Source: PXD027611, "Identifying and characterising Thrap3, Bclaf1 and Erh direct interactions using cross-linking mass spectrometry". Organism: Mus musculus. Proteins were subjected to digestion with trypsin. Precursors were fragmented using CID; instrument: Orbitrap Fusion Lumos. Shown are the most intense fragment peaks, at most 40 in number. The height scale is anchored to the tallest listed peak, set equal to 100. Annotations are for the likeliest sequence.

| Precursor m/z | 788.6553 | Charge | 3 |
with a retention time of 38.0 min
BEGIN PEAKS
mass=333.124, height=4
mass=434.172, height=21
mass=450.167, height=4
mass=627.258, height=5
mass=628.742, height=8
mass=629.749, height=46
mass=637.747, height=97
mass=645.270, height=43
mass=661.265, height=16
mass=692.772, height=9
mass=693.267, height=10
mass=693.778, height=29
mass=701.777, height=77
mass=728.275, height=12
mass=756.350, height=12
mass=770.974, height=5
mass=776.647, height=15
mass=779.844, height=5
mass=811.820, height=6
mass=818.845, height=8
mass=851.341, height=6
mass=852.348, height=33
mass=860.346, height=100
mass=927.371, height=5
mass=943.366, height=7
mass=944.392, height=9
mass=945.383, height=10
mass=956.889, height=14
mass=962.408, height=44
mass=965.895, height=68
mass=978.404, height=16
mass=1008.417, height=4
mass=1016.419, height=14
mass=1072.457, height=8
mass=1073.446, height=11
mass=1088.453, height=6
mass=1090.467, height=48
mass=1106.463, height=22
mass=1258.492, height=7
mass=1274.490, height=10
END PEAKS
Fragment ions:
y6	728.275
y8	943.366
y11	1274.490
y11(2+)	637.747
y12(2+)	701.777
y14(2+)	811.820
y15(2+)	860.346
y17(2+)	965.895
y18(2+)	1016.419
b3	333.124
b4	434.172
b6	645.270
b9	962.408
b10	1090.467
y11-H2O(2+)	628.742
y12-H2O(2+)	692.772
y12-NH3(2+)	693.267
y15-H2O(2+)	851.341
y17-H2O(2+)	956.889
b6-H2O	627.258
b9-H2O	944.392
b9-NH3	945.383
b10-H2O	1072.457
b10-NH3	1073.446
internal SM(ox)NT	450.167
Rank 1: NSMTPNPGYQPSM(ox)NTSDM(diox)MGR
Estimated confidence: 20%
Next best: NSMTPNPGYQPSM(ox)NTSDMM(diox)GR (15%); anything else (65%)
These differ only in where the modification sits.
Observed mass: 2362.944 Da